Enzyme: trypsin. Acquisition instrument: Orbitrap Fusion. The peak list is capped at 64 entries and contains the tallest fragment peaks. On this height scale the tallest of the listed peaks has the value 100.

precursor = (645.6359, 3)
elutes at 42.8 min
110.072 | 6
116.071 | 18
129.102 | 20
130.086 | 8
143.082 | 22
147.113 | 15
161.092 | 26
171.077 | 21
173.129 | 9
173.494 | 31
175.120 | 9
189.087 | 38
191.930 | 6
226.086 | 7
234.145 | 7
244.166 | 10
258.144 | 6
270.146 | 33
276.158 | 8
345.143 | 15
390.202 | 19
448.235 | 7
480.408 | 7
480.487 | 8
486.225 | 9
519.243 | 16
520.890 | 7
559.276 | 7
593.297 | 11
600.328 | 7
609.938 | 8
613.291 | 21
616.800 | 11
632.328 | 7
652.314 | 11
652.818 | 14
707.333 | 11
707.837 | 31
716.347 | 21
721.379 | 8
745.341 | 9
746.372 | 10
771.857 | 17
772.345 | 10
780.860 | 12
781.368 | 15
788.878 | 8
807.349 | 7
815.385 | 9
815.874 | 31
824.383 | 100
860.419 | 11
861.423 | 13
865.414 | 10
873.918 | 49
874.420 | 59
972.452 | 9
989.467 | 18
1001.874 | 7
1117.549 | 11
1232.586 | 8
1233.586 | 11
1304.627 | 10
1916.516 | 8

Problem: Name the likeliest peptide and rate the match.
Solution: STVSEQADKENNLENEK (firm, 99%)

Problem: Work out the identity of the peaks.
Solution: 129.102 [y1-18] | 130.086 [y1-17] | 147.113 [y1] | 161.092 [a2] | 171.077 [b2-18] | 189.087 [b2] | 258.144 [y2-18] | 270.146 [b3-18] | 276.158 [y2] | 345.143 [int SEQ] | 390.202 [y3] | 486.225 [b5-18] | 519.243 [y4] | 559.276 [y9^2] | 616.800 [y10^2] | 632.328 [y5] | 652.314 [y11^2] | 652.818 [y11^2 13C] | 707.333 [y12-18^2] | 707.837 [y12-17^2] | 716.347 [y12^2] | 746.372 [y6] | 771.857 [y13-18^2] | 772.345 [y13-17^2] | 780.860 [y13^2] | 781.368 [y13^2 13C] | 815.385 [y14-18^2] | 815.874 [y14-17^2] | 824.383 [y14^2] | 860.419 [y7] | 865.414 [y15-17^2] | 873.918 [y15^2] | 874.420 [y15^2 13C] | 972.452 [y8-17] | 989.467 [y8] | 1117.549 [y9] | 1232.586 [y10] | 1233.586 [y10 13C]

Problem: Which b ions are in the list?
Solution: b2.